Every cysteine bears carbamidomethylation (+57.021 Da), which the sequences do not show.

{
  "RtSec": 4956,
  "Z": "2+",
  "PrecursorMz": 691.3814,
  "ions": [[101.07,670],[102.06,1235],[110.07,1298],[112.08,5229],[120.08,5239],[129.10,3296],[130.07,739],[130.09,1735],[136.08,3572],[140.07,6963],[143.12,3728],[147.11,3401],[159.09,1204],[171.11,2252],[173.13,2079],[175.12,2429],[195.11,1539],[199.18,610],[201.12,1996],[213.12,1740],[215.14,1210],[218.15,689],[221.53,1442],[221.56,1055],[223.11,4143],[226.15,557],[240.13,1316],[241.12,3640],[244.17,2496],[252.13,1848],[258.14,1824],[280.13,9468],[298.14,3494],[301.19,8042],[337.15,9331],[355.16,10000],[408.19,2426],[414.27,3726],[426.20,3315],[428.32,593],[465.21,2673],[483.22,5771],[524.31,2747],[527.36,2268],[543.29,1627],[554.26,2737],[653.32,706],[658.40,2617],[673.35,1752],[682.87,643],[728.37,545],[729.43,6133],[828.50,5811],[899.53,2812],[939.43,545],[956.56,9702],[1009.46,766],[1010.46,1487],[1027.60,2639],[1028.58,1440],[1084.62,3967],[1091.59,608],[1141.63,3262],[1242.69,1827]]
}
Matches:
- (+42.01)-PTGGAGAVAMLIGPK (99%)
Molecular formula: C61H104N16O18S; Share of listed intensity explained: 76%; Measured neutral mass: 1380.748 Da; Order taken from the database: none
Marked peaks:
  147.11 y1
  244.17 y2
  301.19 y3
  414.27 y4
  527.36 y5
  658.40 y6
  729.43 y7
  828.50 y8
  899.53 y9
  956.56 y10
  1027.60 y11
  1084.62 y12
  1141.63 y13
  1242.69 y14
  140.07 b1
  241.12 b2
  298.14 b3
  355.16 b4
  426.20 b5
  483.22 b6
  554.26 b7
  653.32 b8
  129.10 y1-H2O
  130.09 y1-NH3
  226.15 y2-H2O
  223.11 b2-H2O
  280.13 b3-H2O
  337.15 b4-H2O
  408.19 b5-H2O
  465.21 b6-H2O
  112.08 a1
  213.12 a2
  682.87 p-NH3++
  143.12 internal AV-CO
  171.11 internal AV

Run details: The sample is from Homo sapiens. Sample details: material: liver tissue; method: LC-MS/MS, Q Exactive HF. Protease used: trypsin. Ions fragmented via HCD.